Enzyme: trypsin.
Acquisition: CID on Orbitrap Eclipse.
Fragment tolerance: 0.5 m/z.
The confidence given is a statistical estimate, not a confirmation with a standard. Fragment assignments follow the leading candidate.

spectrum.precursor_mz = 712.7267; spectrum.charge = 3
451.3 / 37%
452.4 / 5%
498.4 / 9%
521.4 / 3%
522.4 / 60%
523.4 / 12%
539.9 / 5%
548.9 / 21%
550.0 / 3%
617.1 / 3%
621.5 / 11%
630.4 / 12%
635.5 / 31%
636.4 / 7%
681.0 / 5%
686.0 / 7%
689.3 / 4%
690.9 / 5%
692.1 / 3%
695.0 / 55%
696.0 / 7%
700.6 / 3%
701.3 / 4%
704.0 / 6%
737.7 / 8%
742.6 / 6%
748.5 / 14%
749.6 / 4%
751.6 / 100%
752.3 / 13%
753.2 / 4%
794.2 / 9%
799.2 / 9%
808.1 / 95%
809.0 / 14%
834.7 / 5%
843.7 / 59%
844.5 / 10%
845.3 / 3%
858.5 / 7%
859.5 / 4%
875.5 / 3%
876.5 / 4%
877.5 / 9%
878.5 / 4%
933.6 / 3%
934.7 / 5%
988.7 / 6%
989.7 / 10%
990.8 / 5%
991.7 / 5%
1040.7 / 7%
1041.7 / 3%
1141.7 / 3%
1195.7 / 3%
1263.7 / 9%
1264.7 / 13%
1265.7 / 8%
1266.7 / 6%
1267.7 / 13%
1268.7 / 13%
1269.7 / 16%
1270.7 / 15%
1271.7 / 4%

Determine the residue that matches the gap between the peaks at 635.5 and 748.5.
Observed 113.0, residue mass 113.1, matched to leucine or isoleucine (L/I).

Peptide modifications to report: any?
Yes. On the peptide: a TMTpro tag on the N-terminus and a TMTpro tag on K13.

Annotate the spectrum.
  451.3 y1+
  522.4 y2+
  635.5 y3+
  748.5 y4+
  877.5 y5+
  1040.7 y6+
  1141.7 y7+
  704.0 y10++
  858.5 b5+
  498.4 b6++
  548.9 b7++
  630.4 b8++
  695.0 b9++
  751.6 b10++
  808.1 b11++
  843.7 b12++
  621.5 b8-H2O++
  799.2 b11-H2O++
  452.4 y1+ 13C
  523.4 y2+ 13C
  636.4 y3+ 13C
  749.6 y4+ 13C
  859.5 b5+ 13C
  878.5 y5+ 13C
  1041.7 y6+ 13C

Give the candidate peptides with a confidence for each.
1. [TMTpro]-DYFGAHTYELLAK[TMTpro]	almost certain